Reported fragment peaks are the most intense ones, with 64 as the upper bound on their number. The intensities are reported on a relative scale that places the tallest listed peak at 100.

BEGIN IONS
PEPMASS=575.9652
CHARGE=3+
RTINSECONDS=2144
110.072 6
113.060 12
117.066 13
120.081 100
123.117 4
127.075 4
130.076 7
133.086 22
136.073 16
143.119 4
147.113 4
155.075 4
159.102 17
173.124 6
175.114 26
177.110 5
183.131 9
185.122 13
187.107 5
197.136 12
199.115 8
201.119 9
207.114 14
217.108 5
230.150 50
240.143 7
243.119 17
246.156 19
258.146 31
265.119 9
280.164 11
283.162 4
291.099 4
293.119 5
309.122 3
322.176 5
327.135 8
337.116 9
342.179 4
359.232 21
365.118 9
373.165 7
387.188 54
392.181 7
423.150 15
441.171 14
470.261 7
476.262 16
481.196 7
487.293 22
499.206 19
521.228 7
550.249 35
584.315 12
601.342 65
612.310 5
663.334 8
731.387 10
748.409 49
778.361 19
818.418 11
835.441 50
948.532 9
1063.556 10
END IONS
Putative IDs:
  (cam)-SLEYLDLSFNQIAR (70%)
Marked peaks:
F immonium 120.081
y5 601.342
b3 387.188
a2 230.150
y7 835.441
y6 748.409
b4 550.249
b2 258.146
y4 487.293
b6 778.361
y2 246.156
Y immonium 136.073
a1 117.066
y5-NH3 584.315
y7-NH3 818.418
y9 1063.556
y6-NH3 731.387
y8 948.532
b5 663.334
internal EYLD 521.228
internal YLD 392.181

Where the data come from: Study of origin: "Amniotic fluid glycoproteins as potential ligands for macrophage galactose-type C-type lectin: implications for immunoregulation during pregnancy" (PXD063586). The sample material stems from Homo sapiens. Experimental condition: material: amniotic fluid. The enzyme used for digestion was trypsin. The data come from Orbitrap Exploris 480.